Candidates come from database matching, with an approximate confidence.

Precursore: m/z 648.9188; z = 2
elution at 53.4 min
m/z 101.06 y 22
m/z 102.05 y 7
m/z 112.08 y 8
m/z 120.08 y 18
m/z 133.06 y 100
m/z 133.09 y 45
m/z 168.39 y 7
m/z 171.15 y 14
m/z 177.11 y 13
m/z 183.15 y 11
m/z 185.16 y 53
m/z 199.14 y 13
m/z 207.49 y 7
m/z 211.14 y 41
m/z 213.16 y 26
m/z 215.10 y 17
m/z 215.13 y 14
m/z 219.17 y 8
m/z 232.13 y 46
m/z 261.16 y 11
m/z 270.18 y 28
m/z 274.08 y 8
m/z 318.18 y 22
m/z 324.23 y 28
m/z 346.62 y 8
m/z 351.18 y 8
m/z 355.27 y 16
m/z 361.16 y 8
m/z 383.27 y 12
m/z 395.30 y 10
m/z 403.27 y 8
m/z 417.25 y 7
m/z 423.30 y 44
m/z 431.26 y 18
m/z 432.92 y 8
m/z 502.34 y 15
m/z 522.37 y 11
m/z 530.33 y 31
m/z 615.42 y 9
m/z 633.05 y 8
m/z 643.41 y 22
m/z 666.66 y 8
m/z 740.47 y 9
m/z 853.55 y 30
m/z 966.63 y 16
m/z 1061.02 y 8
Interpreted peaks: y1 133.06; y2 232.13; b2 213.16; b3 270.18; b4 383.27; b5 530.33; b6 643.41; b7 740.47; b8 853.55; b9 966.63; y2-NH3 215.10; a2 185.16; a4 355.27; a5 502.34; a6 615.42; internal VV-CO 171.15; internal IP-CO 183.15; internal VV 199.14; internal IP 211.14; internal LF 261.16; internal GLF 318.18; internal IPL 324.23; internal PLIV 423.30; internal LGLF 431.26; internal PLIVV 522.37; imm F 120.08
Top hit: VLGLFIPLIVVN
How sure: very strong, 99%
Share of listed intensity explained: 75% | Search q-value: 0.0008 | Cleavage: one end was not made by the enzyme | Stretches of unproven order: V1-L2

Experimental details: enzyme=trypsin. Peptides were fragmented with HCD and the spectra were recorded on Q Exactive HF.